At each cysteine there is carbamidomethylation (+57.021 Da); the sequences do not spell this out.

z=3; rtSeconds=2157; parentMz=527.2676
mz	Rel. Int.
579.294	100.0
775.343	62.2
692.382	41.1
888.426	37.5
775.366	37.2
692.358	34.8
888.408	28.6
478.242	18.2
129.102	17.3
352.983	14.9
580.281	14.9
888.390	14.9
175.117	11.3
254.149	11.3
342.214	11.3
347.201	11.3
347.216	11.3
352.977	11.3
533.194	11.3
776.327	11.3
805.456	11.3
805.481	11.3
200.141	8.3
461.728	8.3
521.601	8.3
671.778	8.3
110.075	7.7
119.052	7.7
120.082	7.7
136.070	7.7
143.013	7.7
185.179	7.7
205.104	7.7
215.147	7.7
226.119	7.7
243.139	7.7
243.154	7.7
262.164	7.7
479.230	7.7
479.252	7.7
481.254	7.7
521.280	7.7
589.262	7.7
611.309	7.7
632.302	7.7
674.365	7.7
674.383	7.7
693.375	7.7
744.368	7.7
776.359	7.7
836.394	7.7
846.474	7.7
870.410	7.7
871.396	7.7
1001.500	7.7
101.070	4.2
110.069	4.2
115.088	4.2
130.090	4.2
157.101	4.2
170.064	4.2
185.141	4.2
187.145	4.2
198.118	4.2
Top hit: NKVSCADILTMATR (very high, 99%)
Modifications: only the fixed ones
Molecular formula: C64H114N20O22S2
Precursor mass error: -3.1 ppm
Annotated peaks: 175.12 -> y(1), 347.20 -> y(3), 478.24 -> y(4), 579.29 -> y(5), 692.38 -> y(6), 805.46 -> y(7), 243.14 -> b(2), 342.21 -> b(3), 589.26 -> b(5), 775.34 -> b(7), 888.43 -> b(8), 1001.50 -> b(9), 674.37 -> y(6)-H2O, 226.12 -> b(2)-NH3, 870.41 -> b(8)-H2O, 871.40 -> b(8)-NH3, 215.15 -> a(2), 521.28 -> parent-H2O+++, 521.60 -> parent-NH3+++, 479.25 -> y(4) iso1, 693.38 -> y(6) iso1, 776.36 -> b(7) iso1

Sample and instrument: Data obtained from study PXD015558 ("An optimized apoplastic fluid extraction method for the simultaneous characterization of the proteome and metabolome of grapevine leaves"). Taxon: Vitis vinifera. Conditions of this sample: material: leaf apoplastic fluid; extract: apoplastic proteins, methanol/ammonium acetate precipitated, in-gel trypsin digest. The digest was prepared with trypsin. Data acquired on TripleTOF 6600.